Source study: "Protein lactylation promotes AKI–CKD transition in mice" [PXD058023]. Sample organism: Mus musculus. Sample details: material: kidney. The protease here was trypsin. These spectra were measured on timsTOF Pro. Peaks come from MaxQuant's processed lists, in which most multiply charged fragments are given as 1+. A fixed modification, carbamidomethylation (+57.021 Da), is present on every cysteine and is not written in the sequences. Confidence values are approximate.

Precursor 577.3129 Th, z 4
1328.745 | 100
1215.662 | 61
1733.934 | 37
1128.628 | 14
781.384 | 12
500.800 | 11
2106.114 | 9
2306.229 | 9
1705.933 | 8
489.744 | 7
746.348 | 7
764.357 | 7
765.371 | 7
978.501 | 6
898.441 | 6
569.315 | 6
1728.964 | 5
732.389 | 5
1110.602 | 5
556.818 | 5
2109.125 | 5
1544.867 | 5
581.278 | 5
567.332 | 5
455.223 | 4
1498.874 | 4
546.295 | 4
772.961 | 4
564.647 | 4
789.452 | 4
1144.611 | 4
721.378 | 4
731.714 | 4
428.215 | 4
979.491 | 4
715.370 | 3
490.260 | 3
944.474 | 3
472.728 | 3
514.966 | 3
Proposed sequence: LSQGSQYK(hib)ISEPLHIHQVR 40%; alternatively another sequence or form 60%
Precursor neutral mass: 2305.222 Da
Marked peaks:
ion	m/z
b5-H2O+	455.22
b8++	489.74
y12+++	514.97
b9++	546.30
y13+++	569.32
y18+++	731.71
b7-H2O+	746.35
b7+	764.36
y6+	789.45
b16-NH3++	944.47
b8+	978.50
y9-H2O+	1110.60
y9+	1128.63
y10+	1215.66
y11+	1328.75
y13+	1705.93
y17+	2106.11
precursor+	2306.23